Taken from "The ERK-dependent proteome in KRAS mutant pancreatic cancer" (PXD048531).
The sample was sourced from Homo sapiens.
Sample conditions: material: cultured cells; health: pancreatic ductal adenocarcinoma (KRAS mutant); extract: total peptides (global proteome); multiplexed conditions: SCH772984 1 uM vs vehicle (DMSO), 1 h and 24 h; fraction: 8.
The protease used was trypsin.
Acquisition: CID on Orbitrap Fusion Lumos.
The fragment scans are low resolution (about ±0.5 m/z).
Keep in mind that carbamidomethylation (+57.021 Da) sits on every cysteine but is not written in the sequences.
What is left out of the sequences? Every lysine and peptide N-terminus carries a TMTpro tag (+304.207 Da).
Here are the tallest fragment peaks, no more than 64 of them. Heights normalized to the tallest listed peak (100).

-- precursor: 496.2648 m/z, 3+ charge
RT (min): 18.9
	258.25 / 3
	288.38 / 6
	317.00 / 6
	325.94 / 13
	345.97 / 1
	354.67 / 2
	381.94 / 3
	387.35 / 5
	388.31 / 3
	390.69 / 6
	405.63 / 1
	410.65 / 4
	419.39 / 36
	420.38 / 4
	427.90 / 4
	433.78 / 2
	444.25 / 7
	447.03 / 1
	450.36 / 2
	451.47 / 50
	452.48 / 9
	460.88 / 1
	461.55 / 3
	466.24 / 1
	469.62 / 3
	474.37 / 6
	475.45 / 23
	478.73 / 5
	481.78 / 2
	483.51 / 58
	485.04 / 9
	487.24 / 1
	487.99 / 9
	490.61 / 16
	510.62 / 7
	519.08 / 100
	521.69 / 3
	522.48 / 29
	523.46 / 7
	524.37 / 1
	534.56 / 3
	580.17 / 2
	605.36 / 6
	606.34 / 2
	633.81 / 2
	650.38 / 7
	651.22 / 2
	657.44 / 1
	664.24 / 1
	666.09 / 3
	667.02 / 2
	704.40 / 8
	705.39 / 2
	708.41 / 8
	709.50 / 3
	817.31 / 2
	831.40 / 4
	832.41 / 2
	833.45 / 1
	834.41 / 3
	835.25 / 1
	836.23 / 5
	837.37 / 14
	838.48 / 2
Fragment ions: 451.47 (y1), 522.48 (y2), 650.38 (y3), 325.94 (y3++), 534.56 (y6++), 708.41 (b3), 837.37 (b4), 419.39 (b4++), 483.51 (b5++), 519.08 (b6++), 490.61 (parent-H2O+++), 452.48 (y1 isotope), 523.46 (y2 isotope), 651.22 (y3 isotope), 709.50 (b3 isotope), 838.48 (b4 isotope)
Putative peptide: DCQEQAK
Posterior probability: 99%
Chemical formula: C49[13C]14H105N13[15N]4O21S
Monoisotopic mass: 1485.7743 Da
Precursor error: -1.1 ppm
Intensity explained: 66%
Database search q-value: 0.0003